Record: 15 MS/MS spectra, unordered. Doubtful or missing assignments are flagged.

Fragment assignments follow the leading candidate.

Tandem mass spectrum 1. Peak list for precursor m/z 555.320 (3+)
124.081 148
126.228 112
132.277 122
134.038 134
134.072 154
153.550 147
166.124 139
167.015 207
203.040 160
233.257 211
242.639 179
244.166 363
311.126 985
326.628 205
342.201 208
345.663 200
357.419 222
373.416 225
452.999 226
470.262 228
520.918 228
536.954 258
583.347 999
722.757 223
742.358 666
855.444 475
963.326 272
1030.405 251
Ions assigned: 583.35 is b5 | 742.36 is y6 | 855.44 is y7 | 244.17 is y2 | 470.26 is int DLIQ | 342.20 is b3
Candidates, best first:
- IDLIQIIIYMGFPK [0.90]

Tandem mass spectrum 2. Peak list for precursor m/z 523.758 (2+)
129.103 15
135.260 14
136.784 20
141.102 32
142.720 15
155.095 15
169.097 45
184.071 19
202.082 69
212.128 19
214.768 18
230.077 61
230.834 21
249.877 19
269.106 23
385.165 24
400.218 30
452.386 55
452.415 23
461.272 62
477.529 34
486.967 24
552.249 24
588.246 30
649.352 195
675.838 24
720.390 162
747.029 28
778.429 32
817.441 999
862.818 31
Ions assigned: 817.44 is y8 | 649.35 is y6 | 720.39 is y7 | 202.08 is a2 | 461.27 is y4 | 230.08 is b2 | 169.10 is int PA | 141.10 is int PA-CO | 400.22 is y8-H2O²⁺ | 129.10 is y1-H2O
Candidates, best first:
- NDPATSNLSK [0.90]

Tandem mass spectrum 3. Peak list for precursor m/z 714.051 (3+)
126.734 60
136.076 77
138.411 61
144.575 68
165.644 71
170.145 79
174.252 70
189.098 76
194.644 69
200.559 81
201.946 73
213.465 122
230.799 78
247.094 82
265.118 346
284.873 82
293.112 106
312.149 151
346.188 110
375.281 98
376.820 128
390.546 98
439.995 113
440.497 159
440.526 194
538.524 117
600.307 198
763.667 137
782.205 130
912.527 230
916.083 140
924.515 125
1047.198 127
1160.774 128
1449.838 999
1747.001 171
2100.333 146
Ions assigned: 1449.84 is y13 | 265.12 is a2 | 912.53 is y8 | 600.31 is y5 | 924.52 is y17²⁺ | 293.11 is b2 | 136.08 is immonium Y
Candidates, best first:
- YEVNGQPLEVVLAKPQAER [0.60]
- other [0.40]

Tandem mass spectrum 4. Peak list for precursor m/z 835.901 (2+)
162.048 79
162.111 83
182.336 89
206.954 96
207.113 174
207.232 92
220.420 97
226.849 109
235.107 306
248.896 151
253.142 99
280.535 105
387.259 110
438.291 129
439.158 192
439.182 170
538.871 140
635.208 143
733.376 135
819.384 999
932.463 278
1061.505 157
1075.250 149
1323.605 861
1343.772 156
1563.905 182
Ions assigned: 819.38 is y7 | 1323.61 is y11 | 235.11 is b2 | 932.46 is y8 | 207.11 is a2 | 1061.51 is y9
Candidates, best first:
- AYIDFEISEGELER [0.90]

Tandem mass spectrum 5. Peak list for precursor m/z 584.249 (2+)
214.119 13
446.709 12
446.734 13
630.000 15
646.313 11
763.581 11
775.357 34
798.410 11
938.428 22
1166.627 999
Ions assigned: 775.36 is y6 | 938.43 is y7 | 646.31 is y5
Candidates, best first:
- NDYEEQVDR [0.90]

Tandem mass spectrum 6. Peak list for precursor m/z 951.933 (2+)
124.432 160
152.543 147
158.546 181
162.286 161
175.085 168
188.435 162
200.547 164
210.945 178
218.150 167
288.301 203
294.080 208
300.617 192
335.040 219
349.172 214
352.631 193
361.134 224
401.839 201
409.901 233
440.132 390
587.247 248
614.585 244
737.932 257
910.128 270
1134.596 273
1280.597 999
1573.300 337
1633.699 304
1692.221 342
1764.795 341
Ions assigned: 1280.60 is y11 | 361.13 is b4 | 218.15 is y2
Candidates, best first:
- GSTDYVGMNYYTSVFAK [0.60]
- other [0.40]

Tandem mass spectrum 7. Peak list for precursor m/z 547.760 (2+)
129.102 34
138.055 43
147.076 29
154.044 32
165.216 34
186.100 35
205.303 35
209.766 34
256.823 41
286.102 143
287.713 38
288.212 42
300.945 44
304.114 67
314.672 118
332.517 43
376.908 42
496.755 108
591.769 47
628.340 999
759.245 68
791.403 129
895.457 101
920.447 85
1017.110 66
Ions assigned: 628.34 is y5 | 286.10 is b3-H2O | 791.40 is y6 | 314.67 is y5²⁺ | 920.45 is y7 | 304.11 is b3 | 147.08 is a2
Candidates, best first:
- SSEYPEVQR [0.90]

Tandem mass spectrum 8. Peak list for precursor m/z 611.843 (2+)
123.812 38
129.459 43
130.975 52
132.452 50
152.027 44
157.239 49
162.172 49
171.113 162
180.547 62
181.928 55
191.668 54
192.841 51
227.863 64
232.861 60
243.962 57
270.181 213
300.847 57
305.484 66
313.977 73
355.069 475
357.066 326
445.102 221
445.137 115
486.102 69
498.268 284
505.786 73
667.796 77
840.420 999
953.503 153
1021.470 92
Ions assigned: 840.42 is y8 | 498.27 is y4 | 270.18 is b3 | 171.11 is b2 | 953.50 is y9
Candidates, best first:
- AVVLGGVEPPER [0.90]

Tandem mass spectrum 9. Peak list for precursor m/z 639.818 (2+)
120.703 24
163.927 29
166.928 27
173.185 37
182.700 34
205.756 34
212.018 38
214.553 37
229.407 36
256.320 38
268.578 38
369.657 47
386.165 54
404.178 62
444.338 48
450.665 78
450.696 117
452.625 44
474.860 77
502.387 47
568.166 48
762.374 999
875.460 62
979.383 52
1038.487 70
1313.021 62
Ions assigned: 762.37 is y7 | 875.46 is y8 | 404.18 is b4 | 386.17 is b4-H2O
Candidates, best first:
- STNTIGQSSEVR [0.60]
- other [0.40]

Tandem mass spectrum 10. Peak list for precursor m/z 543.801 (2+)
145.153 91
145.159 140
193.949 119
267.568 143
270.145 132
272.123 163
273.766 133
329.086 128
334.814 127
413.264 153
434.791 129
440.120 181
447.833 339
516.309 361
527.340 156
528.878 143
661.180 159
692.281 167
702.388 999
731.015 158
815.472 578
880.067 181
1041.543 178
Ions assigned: 702.39 is y5 | 815.47 is y6 | 516.31 is y4 | 272.12 is b3
Candidates, best first:
- DGVLWLIDR [0.90]

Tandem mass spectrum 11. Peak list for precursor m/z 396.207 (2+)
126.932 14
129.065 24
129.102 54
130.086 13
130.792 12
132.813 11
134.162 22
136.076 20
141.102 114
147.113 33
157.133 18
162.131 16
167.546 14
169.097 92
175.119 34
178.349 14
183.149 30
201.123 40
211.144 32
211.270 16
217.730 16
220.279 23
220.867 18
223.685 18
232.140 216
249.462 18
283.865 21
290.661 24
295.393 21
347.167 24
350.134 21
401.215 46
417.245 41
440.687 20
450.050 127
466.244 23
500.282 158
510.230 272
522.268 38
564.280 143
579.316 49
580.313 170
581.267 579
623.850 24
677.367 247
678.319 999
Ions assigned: 678.32 is y6 | 581.27 is y5 | 510.23 is y4 | 232.14 is y2 | 141.10 is int PA-CO | 169.10 is int PA | 175.12 is y1 | 211.14 is b2 | 183.15 is a2 | 347.17 is y3 | 350.13 is int AYD | 136.08 is immonium Y
Candidates, best first:
- LPAYDGR [0.99]

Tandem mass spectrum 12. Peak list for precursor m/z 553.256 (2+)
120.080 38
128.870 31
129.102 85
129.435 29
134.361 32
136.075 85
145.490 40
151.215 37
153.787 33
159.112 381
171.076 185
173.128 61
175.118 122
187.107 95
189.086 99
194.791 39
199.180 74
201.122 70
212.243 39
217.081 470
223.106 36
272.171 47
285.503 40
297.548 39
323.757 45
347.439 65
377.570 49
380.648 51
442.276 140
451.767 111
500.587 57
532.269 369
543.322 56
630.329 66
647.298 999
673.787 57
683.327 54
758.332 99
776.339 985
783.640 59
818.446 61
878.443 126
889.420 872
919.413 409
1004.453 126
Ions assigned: 647.30 is y5 | 776.34 is y6 | 889.42 is y7 | 217.08 is b2 | 532.27 is y4 | 1004.45 is y8 | 175.12 is y1 | 189.09 is a2 | 758.33 is y6-H2O
Candidates, best first:
- TDLEDELDR [0.99]

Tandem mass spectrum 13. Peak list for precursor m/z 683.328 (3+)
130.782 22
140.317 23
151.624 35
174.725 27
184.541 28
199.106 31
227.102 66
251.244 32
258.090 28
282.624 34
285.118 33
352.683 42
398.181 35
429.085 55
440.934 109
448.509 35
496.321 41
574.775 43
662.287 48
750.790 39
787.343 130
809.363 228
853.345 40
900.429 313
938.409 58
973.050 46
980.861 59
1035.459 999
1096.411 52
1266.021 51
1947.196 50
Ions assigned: 1035.46 is y9 | 900.43 is b8 | 809.36 is y7 | 787.34 is b7 | 227.10 is int PE | 938.41 is y8 | 574.78 is y10²⁺ | 199.11 is int PE-CO
Candidates, best first:
- KIDEEGDLLPEFADAEEK [0.90]

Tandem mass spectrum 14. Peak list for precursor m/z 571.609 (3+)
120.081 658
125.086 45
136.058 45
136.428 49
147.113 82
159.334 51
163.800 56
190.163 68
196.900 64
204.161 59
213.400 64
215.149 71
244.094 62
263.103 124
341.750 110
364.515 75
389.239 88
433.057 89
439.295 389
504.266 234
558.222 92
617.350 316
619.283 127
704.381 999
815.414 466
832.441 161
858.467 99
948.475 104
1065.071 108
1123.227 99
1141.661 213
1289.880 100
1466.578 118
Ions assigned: 704.38 is y6 | 120.08 is immonium F | 815.41 is y7-NH3 | 617.35 is y5 | 504.27 is y4 | 832.44 is y7 | 619.28 is b5 | 263.10 is int DF | 389.24 is y3 | 147.11 is y1 | 244.09 is int DQ
Candidates, best first:
- NNKDFFDQSLDEIK [0.99]

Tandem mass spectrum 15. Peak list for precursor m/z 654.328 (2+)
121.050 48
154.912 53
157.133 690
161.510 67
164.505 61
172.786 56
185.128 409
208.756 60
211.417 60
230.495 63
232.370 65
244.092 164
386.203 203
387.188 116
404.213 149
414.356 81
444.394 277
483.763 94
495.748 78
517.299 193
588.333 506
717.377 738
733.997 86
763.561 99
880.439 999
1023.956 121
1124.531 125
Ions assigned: 880.44 is y7 | 717.38 is y6 | 157.13 is a2 | 588.33 is y5 | 185.13 is b2 | 386.20 is y3-H2O | 517.30 is y4 | 244.09 is int DQ | 404.21 is y3 | 387.19 is y3-NH3 | 495.75 is y8-H2O²⁺
Candidates, best first:
- ALDQYEAIQEK [0.99]

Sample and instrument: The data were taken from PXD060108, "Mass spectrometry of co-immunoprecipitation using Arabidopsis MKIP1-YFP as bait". Organism: Arabidopsis thaliana. Co-immunoprecipitation with anti-YFP beads coupled to shotgun proteomics was used to identify proteins bound to the plastid protein MKIP1 in Arabidopsis lines expressing MKIP1-YFP, with untransformed wild-type (Col-0) plants as controls. Three independent experiments with multiple replicate plants were analysed separately. Digestion enzyme: trypsin. The experiment used Q Exactive as its mass spectrometer. Where isotope peaks gave a fragment's charge, it was converted to its singly charged m/z.